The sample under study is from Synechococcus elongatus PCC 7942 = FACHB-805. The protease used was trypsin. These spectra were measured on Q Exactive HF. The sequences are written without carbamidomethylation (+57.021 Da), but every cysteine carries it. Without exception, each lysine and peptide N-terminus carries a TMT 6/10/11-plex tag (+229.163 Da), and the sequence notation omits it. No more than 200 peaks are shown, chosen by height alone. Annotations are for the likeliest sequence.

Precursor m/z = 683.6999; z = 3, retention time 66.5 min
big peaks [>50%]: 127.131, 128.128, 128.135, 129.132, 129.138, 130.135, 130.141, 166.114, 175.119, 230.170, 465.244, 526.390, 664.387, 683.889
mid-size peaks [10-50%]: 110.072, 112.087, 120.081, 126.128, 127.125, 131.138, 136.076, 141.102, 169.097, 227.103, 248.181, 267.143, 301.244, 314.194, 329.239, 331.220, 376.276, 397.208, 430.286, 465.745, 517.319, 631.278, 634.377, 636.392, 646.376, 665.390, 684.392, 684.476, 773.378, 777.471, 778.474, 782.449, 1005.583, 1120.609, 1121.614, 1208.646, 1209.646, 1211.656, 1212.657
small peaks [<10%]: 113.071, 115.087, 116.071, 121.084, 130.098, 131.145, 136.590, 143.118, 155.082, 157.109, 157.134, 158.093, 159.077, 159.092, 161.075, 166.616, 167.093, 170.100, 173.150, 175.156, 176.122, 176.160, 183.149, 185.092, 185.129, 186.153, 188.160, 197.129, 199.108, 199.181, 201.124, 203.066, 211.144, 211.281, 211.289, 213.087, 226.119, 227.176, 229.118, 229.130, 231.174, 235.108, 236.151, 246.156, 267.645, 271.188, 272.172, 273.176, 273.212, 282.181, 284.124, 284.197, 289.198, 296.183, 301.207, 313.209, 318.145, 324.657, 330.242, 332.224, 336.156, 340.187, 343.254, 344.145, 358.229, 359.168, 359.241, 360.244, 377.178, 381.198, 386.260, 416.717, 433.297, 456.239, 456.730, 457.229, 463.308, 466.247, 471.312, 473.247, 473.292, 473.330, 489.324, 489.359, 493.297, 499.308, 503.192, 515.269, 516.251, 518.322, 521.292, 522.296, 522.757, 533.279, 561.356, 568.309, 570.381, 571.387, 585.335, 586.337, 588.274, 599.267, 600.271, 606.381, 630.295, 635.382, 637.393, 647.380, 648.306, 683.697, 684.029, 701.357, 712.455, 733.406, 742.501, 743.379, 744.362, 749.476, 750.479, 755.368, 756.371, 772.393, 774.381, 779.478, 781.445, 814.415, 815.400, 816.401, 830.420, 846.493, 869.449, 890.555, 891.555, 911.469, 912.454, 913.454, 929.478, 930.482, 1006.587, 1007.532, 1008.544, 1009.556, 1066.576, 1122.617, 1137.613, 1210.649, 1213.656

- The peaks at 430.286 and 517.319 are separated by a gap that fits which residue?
  Delta = 87.033; match: serine (S) (residue mass 87.032).

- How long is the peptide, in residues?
  16 residues long.

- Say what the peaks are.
  y1 +R = 175.12 | y2 +R = 331.22 | y2 2+ = 166.11 | y4 +SD = 533.28 | y4 2+ = 267.14 | y5 +D = 648.31 | y5 2+ = 324.66 | y6 2+ +I = 381.20 | y7 2+ +A = 416.72 | y8 +P = 929.48 | y8 2+ = 465.24 | y9 2+ +D = 522.76 | b1 +V = 329.24 | b2 +T = 430.29 | b3 +S = 517.32 | b4 +F = 664.39 | b5 +L = 777.47 | b6 +L = 890.56 | b7 +D = 1005.58 | b8 +D = 1120.61 | y1-H2O = 157.11 | y1-NH3 = 158.09 | y2-H2O = 313.21 | y2-NH3 = 314.19 | y4-H2O = 515.27 | y4-NH3 = 516.25 | y5-H2O = 630.30 | y5-NH3 = 631.28 | y6-H2O = 743.38 | y6-NH3 = 744.36 | y7-H2O = 814.42 | y7-NH3 = 815.40 | y8-H2O = 911.47 | y8-NH3 = 912.45 | y8-H2O 2+ = 456.24 | y8-NH3 2+ = 456.73 | b3-H2O = 499.31 | b4-H2O = 646.38 | a1 = 301.24 | a3 = 489.32 | a4 = 636.39 | a5 = 749.48 | p 3+ = 683.70 | int PA-CO = 141.10 | int AI-CO = 157.13 | int PA = 169.10 | int DP-CO = 185.09 | int AI = 185.13 | int LL-CO = 199.18 | int LD-CO = 201.12 | int DS = 203.07 | int DP = 213.09 | int LL = 227.18 | int LD = 229.12 | int SF = 235.11 | int PAI = 282.18 | int DPA = 284.12 | int TSF-H2O = 318.15 | int TSF = 336.16 | int LDD = 344.15 | int SDR = 359.17 | int DPAI = 397.21 | int LLDD = 457.23 | int PAIDSD = 599.27 | imm(R-NH3) = 112.09 | imm(F) = 120.08 | whole tag = 230.17 | reporter = 126.13 | reporter = 127.13 | reporter = 127.13 | reporter = 128.13 | reporter = 128.14 | reporter = 129.13 | reporter = 129.14 | reporter = 130.14 | reporter = 130.14 | reporter = 131.14 | reporter = 131.15 | imm(F) iso1 = 121.08 | y2 2+ iso1 = 166.62 | int PA iso1 = 170.10 | y1 iso1 = 176.12 | whole tag iso1 = 231.17 | y4 2+ iso1 = 267.65 | b1 iso1 = 330.24 | y2 iso1 = 332.22 | y8 2+ iso1 = 465.75 | y8 2+ iso2 = 466.25 | b3 iso1 = 518.32 | int PAIDSD iso1 = 600.27 | a4 iso1 = 637.39 | b4-H2O iso1 = 647.38 | b4 iso1 = 665.39 | p 3+ iso1 = 684.03 | a5 iso1 = 750.48 | b5 iso1 = 778.47 | b5 iso2 = 779.48 | y7-NH3 iso1 = 816.40 | b6 iso1 = 891.56 | y8-NH3 iso1 = 913.45 | y8 iso1 = 930.48 | b7 iso1 = 1006.59 | b8 iso1 = 1121.61 | b8 iso2 = 1122.62

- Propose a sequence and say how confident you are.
  VTSFLLDDPAIDSDRR
Assignment confidence: almost certain
Further peaks fit a co-eluting peptide: AGYLFPEIAR (2+), giving y2 = 246.16 | b2 = 358.23 | y3 = 359.24 | b3 = 521.29 | y5 = 585.34 | b4 = 634.38 | b5 = 781.45